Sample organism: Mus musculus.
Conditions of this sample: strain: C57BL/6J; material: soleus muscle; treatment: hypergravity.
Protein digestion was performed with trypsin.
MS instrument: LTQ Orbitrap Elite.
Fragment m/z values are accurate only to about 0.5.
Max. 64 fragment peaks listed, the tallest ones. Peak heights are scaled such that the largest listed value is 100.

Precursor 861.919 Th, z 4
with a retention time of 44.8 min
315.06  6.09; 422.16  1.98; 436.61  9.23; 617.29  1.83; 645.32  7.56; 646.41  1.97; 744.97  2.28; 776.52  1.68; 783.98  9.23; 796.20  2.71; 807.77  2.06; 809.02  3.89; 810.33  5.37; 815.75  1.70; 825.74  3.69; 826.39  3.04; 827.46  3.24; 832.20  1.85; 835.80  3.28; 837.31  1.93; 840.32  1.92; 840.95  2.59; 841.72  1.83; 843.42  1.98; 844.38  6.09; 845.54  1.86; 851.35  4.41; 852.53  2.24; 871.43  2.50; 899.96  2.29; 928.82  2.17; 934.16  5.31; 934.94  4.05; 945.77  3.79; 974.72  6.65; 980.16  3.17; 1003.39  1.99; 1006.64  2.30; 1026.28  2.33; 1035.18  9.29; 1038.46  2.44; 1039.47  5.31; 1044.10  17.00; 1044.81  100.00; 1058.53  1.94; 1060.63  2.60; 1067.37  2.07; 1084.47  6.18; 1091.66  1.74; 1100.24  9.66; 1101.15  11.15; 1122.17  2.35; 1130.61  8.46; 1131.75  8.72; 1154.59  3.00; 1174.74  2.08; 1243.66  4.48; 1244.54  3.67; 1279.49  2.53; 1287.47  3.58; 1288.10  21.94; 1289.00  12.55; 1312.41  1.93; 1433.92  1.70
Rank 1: [Carbamidomethyl]-HALEHPEPESEQNGLERPGSGRETPQPIPAQ
Confidence: about even
Alternative assignments: HALEH[Carbamidomethyl]PEPESEQNGLERPGSGRETPQPIPAQ, less likely; H[Carbamidomethyl]ALEHPEPESEQNGLERPGSGRETPQPIPAQ, less likely; HALE[Carbamidomethyl]HPEPESEQNGLERPGSGRETPQPIPAQ, less likely
Same sequence; the site is what is uncertain.
Precursor neutral mass: 3443.647 Da
Ion assignments, taking the likeliest candidate:
y3 315.06
b7 2+ 436.61
b5 645.32
b5 M+1 646.41
y8 851.35
y8 M+1 852.53
b7 871.43
b28 3+ 1044.10
b30 3+ 1100.24
y22 2+ 1174.74
y24 2+ 1288.10